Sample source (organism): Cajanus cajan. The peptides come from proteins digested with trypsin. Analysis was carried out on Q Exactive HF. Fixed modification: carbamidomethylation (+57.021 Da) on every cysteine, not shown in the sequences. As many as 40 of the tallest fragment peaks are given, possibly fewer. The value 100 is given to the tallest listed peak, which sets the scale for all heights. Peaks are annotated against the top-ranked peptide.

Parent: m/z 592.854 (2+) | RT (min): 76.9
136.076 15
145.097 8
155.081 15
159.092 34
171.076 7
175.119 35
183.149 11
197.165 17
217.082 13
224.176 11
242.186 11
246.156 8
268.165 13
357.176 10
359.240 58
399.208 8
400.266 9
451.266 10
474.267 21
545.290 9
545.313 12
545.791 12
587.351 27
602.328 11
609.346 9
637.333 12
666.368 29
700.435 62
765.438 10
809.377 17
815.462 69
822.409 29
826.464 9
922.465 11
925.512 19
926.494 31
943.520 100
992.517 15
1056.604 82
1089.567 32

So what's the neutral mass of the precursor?
Using (m/z − 1.00728) × 2, the mass is 1183.693 Da.

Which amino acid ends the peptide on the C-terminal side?
Arginine, symbol R.

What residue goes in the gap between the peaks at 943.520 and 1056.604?
The gap is 113.084, which matches leucine or isoleucine (L/I), residue mass 113.084.

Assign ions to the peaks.
175.12 = y_1, 246.16 = y_2, 359.24 = y_3, 474.27 = y_4, 587.35 = y_5, 700.44 = y_6, 815.46 = y_7, 943.52 = y_8, 1056.60 = y_9, 242.19 = b_2, 826.46 = b_7, 925.51 = y_8-18, 926.49 = y_8-17, 224.18 = b_2-18, 357.18 = int LQD

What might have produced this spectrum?
KLQDLLDIAR (0.99)
Further peaks fit a co-eluting peptide: FDLGDADYLR, charge 2, m/z 592.78; its peaks: 451.27 = y_3, 637.33 = y_5, 809.38 = y_7, 922.47 = y_8